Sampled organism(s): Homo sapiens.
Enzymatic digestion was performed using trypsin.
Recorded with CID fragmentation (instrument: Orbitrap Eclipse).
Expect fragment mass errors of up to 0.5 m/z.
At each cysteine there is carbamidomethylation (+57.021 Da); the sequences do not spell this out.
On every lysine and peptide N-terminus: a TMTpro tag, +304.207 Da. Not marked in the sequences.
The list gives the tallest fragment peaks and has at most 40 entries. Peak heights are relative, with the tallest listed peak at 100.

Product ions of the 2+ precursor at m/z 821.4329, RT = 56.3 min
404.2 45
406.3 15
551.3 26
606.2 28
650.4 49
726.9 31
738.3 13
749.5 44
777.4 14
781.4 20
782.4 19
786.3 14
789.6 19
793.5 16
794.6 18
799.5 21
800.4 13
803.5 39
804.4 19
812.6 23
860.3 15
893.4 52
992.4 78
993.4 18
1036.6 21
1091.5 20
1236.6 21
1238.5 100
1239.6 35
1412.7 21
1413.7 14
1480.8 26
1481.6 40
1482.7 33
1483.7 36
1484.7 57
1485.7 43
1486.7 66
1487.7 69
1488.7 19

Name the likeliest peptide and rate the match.
VFVVGTEAEACR (secure)

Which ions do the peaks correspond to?
mz,ion
404.2,b(1)
406.3,y(3)
551.3,b(2)
606.2,y(5)
650.4,b(3)
749.5,b(4)
812.6,precursor-H2O^2
893.4,y(8)
992.4,y(9)
993.4,y(9) 13C
1036.6,b(7)
1091.5,y(10)
1236.6,b(9)
1238.5,y(11)
1239.6,y(11) 13C

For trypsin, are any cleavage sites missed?
Zero.